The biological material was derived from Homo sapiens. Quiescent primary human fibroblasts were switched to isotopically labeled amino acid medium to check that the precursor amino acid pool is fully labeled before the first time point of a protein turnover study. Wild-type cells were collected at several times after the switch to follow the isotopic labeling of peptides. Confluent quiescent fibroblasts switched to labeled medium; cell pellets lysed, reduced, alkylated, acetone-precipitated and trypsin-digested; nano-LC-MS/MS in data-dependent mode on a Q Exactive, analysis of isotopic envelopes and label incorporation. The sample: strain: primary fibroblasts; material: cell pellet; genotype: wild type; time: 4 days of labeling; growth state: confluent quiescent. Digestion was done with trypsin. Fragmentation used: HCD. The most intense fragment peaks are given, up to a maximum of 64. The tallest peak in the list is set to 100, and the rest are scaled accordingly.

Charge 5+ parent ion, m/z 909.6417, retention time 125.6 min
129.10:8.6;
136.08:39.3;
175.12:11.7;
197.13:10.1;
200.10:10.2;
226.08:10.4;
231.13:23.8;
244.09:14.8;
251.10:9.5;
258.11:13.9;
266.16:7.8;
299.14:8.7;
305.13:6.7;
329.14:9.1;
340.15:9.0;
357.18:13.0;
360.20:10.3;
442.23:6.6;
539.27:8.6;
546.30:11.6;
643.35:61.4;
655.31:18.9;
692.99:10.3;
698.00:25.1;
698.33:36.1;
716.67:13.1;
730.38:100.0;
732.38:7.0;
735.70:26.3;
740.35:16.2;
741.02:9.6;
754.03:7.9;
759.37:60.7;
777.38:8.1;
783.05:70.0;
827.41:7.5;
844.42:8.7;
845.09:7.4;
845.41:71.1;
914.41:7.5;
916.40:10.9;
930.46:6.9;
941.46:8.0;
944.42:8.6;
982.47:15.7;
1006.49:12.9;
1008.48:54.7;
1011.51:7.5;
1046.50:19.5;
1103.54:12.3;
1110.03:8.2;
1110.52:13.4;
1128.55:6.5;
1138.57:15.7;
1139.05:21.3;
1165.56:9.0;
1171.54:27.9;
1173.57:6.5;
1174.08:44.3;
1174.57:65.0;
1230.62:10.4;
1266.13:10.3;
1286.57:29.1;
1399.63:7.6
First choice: KHEAFESDLAAHQDRVEQIAAIAQELNELDYYDSPSVNAR as its M+1 isotope
ID confidence: very likely
Molecular formula: C196H300N56O69
Calculated monoisotopic mass: 4542.1688 Da
From protein: Alpha-actinin-1 (ACTN1, P12814)
Location: 436-475
Precursor neutral mass: 4543.172 Da (M+1 peak)
Residues the ladder does not order: K1-H2, E3-D8, L9-A10, A11-E17, Q24-L29, S36-V37, N38-A39
Fragment matches: {"immonium Y": 136.08, "y1": 175.12, "internal AQ": 200.10, "internal QD": 244.09, "internal EQ": 258.11, "b2": 266.16, "internal AQE": 329.14, "internal VEQ": 357.18, "y3": 360.20, "internal EQIA": 442.23, "y5": 546.30, "y6": 643.35, "b17(3+)": 655.31, "b18(3+)": 698.00, "b18(3+) 13C": 698.33, "y7": 730.38, "b19(3+)": 735.70, "b20(3+)": 759.37, "b21(3+)": 783.05, "y8-H2O": 827.41, "b23(3+)": 844.42, "y8": 845.41, "b8": 944.42, "b17(2+)": 982.47, "y9": 1008.48, "b18(2+)": 1046.50, "b10-H2O": 1110.52, "b10": 1128.55, "b20(2+)": 1138.57, "b21-NH3(2+)": 1165.56, "y10": 1171.54, "b21(2+)": 1174.08, "b22(2+)": 1230.62, "b23(2+)": 1266.13, "y11": 1286.57}